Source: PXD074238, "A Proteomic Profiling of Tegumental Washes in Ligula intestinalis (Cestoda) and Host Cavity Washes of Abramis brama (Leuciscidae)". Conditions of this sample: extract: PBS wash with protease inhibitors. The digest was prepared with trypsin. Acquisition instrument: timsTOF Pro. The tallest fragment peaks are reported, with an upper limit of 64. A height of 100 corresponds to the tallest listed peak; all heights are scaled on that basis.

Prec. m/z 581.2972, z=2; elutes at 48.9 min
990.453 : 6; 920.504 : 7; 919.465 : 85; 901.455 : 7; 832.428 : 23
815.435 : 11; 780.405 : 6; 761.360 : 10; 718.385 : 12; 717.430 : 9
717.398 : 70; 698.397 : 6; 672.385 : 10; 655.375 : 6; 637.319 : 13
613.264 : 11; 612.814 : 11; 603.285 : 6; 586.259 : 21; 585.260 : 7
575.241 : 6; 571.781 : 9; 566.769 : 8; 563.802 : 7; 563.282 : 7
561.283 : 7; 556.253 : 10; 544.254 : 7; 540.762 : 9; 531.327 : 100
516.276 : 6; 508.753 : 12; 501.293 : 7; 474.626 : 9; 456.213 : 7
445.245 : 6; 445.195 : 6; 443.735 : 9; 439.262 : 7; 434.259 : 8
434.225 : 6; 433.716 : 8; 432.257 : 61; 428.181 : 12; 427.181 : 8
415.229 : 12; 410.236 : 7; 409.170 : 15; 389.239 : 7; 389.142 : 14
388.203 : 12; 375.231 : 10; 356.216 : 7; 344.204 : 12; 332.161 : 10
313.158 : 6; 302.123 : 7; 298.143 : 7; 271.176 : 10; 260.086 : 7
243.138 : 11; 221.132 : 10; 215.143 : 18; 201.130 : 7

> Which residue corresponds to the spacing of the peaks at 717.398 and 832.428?
gap=115.030; residue=aspartate (D); residue mass=115.027

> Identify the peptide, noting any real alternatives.
ELSDWVGSLR, probability 99%

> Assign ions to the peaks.
a2 = 215.143 | b2 = 243.138 | y2-NH3 = 271.176 | y3 = 375.231 | y4-NH3 = 415.229 | b4-H2O = 427.181 | y4 = 432.257 | b4 = 445.195 | y5 = 531.327 | b5-H2O = 613.264 | y6 = 717.398 | y7 = 832.428 | y8-H2O = 901.455 | y8 = 919.465